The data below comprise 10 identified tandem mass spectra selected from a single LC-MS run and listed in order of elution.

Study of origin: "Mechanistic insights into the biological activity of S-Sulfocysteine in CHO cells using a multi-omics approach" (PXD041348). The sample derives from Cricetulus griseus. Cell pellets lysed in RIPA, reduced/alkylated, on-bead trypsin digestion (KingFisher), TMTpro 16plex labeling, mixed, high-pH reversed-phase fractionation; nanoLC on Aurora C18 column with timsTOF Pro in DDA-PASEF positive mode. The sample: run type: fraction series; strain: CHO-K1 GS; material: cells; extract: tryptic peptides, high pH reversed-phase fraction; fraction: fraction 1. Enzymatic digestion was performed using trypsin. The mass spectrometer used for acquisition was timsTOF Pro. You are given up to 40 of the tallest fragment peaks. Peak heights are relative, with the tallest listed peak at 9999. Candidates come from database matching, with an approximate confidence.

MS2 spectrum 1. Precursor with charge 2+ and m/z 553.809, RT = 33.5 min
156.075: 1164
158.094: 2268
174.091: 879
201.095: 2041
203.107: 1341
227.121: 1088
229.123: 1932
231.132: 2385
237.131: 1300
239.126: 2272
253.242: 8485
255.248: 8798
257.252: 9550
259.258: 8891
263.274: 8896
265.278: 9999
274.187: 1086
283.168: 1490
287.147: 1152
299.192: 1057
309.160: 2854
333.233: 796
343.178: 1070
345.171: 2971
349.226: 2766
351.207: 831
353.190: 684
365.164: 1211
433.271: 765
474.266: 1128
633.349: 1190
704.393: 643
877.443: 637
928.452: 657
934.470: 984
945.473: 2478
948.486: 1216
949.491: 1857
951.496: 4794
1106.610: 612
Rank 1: (+304.21)-QAEAEVR (confidence 0.90)
Peak labels: 274.187 y2 | 474.266 y4 | 433.271 b1 | 633.349 b3 | 704.393 b4 | 158.094 y1-NH3 | 229.123 y4-NH3²⁺ | 1106.610 p

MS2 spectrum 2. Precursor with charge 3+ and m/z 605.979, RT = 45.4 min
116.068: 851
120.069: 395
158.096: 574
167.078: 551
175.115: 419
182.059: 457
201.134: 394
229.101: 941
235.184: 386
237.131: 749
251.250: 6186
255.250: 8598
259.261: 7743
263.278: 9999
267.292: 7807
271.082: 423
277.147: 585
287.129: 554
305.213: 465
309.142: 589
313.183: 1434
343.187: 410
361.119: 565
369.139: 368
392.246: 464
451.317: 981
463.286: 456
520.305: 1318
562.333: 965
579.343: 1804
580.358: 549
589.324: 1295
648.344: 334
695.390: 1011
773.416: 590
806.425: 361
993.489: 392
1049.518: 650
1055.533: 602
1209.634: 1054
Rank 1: (+304.21)-SAGSPSSDQDEK(+304.21) (confidence 0.90)
Peak labels: 451.317 y1 | 580.358 y2 | 695.390 y3 | 392.246 b1 | 463.286 b2 | 520.305 b3 | 993.489 b8 | 806.425 y4-NH3 | 589.324 b4-H2O | 773.416 b6-H2O | 305.213 whole tag

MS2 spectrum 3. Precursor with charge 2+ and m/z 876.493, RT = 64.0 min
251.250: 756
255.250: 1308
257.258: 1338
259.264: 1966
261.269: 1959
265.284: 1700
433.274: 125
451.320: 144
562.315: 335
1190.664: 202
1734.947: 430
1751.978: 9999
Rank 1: (+304.21)-QEPGTNQEIK(+304.21) (confidence 0.90)
Peak labels: 451.320 y1 | 1190.664 y8 | 433.274 b1 | 562.315 b2 | 1751.978 p

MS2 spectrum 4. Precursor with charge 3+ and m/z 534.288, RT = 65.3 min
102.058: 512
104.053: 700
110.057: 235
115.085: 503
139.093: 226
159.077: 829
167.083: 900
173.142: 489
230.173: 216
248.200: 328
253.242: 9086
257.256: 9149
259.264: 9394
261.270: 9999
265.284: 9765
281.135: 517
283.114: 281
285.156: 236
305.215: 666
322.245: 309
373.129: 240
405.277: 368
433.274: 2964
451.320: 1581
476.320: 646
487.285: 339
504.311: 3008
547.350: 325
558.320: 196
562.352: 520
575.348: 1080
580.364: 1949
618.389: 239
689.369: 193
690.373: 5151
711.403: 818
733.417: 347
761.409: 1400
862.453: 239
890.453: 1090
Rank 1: (+304.21)-QAADAEMEK(+304.21) (confidence 0.99)
Peak labels: 451.320 y1 | 580.364 y2 | 711.403 y3 | 433.274 b1 | 504.311 b2 | 575.348 b3 | 690.373 b4 | 761.409 b5 | 890.453 b6 | 562.352 y2-H2O | 487.285 b2-NH3 | 558.320 b3-NH3 | 405.277 a1 | 476.320 a2 | 547.350 a3 | 733.417 a5 | 862.453 a6 | 104.053 immonium M | 305.215 whole tag

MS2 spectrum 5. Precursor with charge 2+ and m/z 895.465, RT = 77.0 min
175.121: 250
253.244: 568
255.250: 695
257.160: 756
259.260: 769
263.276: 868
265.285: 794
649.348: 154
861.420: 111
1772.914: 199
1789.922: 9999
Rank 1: (+304.21)-DQTPDENAEVIVR (confidence 0.90)
Peak labels: 175.121 y1 | 649.348 b3 | 861.420 b5 | 257.160 y2-NH3 | 1789.922 p

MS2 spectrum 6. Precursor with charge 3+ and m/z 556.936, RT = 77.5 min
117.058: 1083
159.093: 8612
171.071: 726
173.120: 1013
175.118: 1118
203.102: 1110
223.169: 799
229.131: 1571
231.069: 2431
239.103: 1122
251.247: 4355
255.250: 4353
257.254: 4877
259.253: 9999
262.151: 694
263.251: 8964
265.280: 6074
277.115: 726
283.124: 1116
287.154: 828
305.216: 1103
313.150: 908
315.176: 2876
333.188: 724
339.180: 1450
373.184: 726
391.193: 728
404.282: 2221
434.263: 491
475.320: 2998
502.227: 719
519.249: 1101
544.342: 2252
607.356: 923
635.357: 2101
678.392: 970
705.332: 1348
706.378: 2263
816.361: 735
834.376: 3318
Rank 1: (+304.21)-VAC(+57.02)AEEWQESR (confidence 0.99)
Peak labels: 175.118 y1 | 262.151 y2 | 391.193 y3 | 519.249 y4 | 705.332 y5 | 834.376 y6 | 404.282 b1 | 475.320 b2 | 635.357 b3 | 706.378 b4 | 373.184 y3-H2O | 502.227 y4-NH3 | 816.361 y6-H2O | 607.356 a3 | 678.392 a4 | 159.093 immonium W | 305.216 whole tag

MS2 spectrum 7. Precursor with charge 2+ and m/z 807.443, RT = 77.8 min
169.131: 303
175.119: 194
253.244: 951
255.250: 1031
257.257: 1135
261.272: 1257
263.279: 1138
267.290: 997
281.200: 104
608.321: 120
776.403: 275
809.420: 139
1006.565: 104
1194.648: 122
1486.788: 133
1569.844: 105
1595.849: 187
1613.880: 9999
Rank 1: (+304.21)-DTSPAPVAEAVPR (confidence 0.90)
Peak labels: 175.119 y1 | 1006.565 y10 | 1194.648 y12 | 608.321 b3 | 1613.880 p

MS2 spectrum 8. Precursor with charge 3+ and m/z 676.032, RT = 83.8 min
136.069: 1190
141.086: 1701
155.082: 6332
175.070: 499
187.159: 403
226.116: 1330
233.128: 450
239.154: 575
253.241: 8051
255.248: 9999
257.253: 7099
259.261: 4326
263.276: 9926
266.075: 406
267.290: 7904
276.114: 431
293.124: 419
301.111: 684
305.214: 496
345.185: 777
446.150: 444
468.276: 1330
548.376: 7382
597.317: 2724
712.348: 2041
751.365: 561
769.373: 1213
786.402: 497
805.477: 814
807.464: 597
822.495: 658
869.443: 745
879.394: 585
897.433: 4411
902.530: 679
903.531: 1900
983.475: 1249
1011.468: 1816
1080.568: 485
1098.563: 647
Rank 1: (+304.21)-YEDGQNLPGAEPK(+304.21) (confidence 0.99)
Peak labels: 548.376 y2 | 805.477 y5 | 902.530 y6 | 468.276 b1 | 597.317 b2 | 712.348 b3 | 769.373 b4 | 897.433 b5 | 1011.468 b6 | 751.365 b4-H2O | 983.475 a6 | 305.214 whole tag

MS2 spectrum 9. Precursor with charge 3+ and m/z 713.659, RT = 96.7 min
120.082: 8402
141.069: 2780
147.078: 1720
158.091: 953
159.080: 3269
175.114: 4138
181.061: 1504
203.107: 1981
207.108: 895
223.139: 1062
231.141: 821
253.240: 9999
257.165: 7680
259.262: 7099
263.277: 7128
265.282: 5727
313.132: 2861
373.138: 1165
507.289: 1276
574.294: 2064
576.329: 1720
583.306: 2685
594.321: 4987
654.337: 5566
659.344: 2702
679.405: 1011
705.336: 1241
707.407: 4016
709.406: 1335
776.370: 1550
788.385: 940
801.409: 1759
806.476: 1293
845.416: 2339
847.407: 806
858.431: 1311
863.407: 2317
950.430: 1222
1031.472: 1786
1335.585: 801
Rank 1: (+304.21)-YDAFGEDSSSAMGVENR (confidence 0.99)
Peak labels: 574.294 y5 | 705.336 y6 | 776.370 y7 | 863.407 y8 | 950.430 y9 | 583.306 b2 | 654.337 b3 | 801.409 b4 | 858.431 b5 | 158.091 y1-NH3 | 120.082 immonium F
Likely interfering peptide: (+304.21)-AMSLVSSEGEGEQNEIR, charge 3, m/z 714.02; its peaks: 507.289 b2 | 594.321 b3 | 659.344 y5 | 707.407 b4 | 788.385 y6 | 806.476 b5 | 845.416 y7 | 1031.472 y9

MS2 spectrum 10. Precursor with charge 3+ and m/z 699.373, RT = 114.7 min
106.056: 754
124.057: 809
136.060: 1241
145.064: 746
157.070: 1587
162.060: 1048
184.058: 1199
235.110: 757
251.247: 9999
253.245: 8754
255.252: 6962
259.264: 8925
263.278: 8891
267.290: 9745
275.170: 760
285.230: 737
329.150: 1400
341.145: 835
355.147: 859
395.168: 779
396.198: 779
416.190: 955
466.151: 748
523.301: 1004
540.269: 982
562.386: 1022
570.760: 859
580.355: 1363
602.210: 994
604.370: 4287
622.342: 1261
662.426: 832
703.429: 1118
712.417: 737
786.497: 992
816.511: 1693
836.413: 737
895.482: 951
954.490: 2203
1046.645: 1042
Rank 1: (+304.21)-VAEVLNDPENMEK(+304.21) (confidence 0.90)
Peak labels: 580.355 y2 | 954.490 y5 | 604.370 b3 | 703.429 b4 | 816.511 b5